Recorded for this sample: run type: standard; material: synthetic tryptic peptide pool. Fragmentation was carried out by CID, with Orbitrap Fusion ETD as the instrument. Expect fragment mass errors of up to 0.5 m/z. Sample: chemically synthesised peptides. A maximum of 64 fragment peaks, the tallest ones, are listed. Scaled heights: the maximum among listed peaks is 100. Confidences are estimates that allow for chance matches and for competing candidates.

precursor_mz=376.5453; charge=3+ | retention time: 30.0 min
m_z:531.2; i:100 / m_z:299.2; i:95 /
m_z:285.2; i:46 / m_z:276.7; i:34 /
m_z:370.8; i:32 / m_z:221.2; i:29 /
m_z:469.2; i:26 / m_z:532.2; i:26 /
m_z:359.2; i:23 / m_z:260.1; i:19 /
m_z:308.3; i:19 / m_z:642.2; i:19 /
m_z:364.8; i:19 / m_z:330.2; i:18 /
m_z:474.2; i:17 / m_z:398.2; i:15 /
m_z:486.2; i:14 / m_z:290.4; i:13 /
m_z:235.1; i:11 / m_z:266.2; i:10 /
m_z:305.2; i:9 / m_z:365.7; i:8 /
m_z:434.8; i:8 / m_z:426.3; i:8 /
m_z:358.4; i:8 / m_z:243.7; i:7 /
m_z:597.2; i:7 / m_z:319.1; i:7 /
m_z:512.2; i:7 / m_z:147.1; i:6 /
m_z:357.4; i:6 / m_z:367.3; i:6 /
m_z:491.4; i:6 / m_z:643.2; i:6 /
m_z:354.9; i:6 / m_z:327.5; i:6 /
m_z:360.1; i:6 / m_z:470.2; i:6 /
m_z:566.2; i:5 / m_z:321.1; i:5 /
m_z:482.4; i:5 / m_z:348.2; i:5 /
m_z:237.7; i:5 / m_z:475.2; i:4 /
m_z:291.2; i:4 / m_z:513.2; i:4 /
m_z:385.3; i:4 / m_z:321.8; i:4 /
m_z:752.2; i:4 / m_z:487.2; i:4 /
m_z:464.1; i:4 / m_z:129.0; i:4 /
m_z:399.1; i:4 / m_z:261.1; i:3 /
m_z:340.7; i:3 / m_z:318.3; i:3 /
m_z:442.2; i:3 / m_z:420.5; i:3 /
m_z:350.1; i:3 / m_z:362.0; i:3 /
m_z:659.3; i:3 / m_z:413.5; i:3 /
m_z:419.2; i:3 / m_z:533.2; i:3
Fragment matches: [(147.1, "y_1"), (235.1, "b_4^2"), (260.1, "y_2"), (266.2, "y_5^2"), (285.2, "b_2"), (299.2, "b_5^2"), (330.2, "y_6^2"), (359.2, "y_3"), (360.1, "y_3+i"), (370.8, "precursor-H2O^3"), (385.3, "b_7^2"), (398.2, "b_3"), (399.1, "b_3+i"), (434.8, "b_8^2"), (469.2, "b_4"), (470.2, "b_4+i"), (474.2, "y_4"), (475.2, "y_4+i"), (531.2, "y_5"), (532.2, "y_5+i"), (597.2, "b_5"), (642.2, "y_6-NH3"), (643.2, "y_6-NH3+i"), (659.3, "y_6")]
Call: FHLAQGDVLK
How sure: almost certain
Competing matches: none
Mods: none
Elemental formula: C52H82N14O14
Monoisotopic mass: 1126.6135 Da
Mass error: +0.5 ppm
Explained intensity: 63%
Bond coverage: 8 of 9
Measured neutral mass: 1126.614 Da
Stretches of unproven order: F1-H2